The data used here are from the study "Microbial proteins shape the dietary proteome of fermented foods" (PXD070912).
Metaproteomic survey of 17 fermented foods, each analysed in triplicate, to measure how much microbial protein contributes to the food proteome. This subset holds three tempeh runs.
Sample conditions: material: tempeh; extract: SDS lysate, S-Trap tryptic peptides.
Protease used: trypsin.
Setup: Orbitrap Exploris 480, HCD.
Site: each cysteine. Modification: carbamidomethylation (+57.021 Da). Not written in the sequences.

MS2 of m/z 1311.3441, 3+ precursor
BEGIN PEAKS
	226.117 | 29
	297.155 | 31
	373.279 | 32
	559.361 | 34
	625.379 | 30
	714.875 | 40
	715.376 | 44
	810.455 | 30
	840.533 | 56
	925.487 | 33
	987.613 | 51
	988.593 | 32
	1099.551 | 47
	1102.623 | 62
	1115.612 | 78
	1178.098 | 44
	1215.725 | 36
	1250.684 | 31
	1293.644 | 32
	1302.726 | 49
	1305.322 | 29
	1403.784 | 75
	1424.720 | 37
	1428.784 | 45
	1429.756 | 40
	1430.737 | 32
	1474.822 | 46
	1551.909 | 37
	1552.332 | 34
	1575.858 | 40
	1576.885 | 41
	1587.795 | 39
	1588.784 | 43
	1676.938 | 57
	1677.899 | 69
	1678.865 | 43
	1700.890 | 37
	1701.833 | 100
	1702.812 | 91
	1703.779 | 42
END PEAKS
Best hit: LRQNIGQN[+0.9840]SSPDIYNPQAGSITTATSLDFPALWLLK via the M+1 peak [45%]; or LRQNIGQN[+0.9840]SSPDIYN[+0.9840]PQAGSITTATSLDFPALWLLK [40%]
Deamidation and a 13C precursor both add about 1 Da.
Precursor neutral mass: 3931.010 Da (M+1 peak)
Fragment matches (first sequence):
int. PQ 226.117
int. PQA 297.155
y3+ 373.279
y4+ 559.361
b5+ 625.379
b7+ 810.455
y7+ 840.533
b8+ 925.487
y8+ 987.613
b10+ 1099.551
y9+ 1102.623
y21++ 1115.612
y10+ 1215.725
b12-H2O+ 1293.644
y11+ 1302.726
precursor-NH3+++ 1305.322
y12+ 1403.784
b13+ 1424.720
y13+ 1474.822
y14+ 1575.858
b14+ 1587.795
y15+ 1676.938
b15+ 1701.833